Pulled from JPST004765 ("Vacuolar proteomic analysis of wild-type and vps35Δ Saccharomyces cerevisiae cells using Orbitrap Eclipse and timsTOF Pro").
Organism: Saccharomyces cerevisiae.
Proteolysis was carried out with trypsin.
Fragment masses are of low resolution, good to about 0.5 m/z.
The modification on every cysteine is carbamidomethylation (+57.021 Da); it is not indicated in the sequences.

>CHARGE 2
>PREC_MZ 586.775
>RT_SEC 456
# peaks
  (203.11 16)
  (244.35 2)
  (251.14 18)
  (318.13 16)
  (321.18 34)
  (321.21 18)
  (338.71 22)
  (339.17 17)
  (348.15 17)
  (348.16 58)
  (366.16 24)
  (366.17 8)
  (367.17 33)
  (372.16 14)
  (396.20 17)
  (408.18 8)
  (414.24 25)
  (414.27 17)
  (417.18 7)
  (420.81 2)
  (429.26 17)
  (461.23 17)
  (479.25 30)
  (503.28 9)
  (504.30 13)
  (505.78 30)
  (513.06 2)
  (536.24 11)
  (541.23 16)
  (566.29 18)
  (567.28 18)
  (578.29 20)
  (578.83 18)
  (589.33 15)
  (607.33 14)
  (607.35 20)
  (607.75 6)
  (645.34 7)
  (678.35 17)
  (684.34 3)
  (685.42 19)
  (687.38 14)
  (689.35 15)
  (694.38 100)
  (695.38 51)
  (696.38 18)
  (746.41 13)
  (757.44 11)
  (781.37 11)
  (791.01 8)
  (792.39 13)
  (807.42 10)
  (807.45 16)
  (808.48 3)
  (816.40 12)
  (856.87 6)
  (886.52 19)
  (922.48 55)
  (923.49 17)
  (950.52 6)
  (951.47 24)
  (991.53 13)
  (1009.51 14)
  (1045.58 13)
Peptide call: YSDLSTNASSK [confident, 99%]
Modifications: none; Formula: C48H77N13O21; Calculated monoisotopic mass: 1171.5357 Da; Explained intensity: 41%; Bonds covered: 7 of 10; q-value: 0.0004; Species: Saccharomyces cerevisiae; Residues the ladder does not order: T6-N7, S9-K11
Interpreted peaks: 694.38 [y7]; 922.48 [y9]; 695.38 [y7 M+1]; 321.18 [y3]; 479.25 [b4]; 366.16 [b3]; 607.35 [y6]; 566.29 [b5]; 251.14 [b2]; 923.49 [y9 M+1]; 348.15 [b3-18]; 461.23 [b4-18]; 807.45 [y8]; 589.33 [y6-18]; 1009.51 [y10]; 991.53 [y10-18]; 781.37 [b7]; 808.48 [y8 M+1]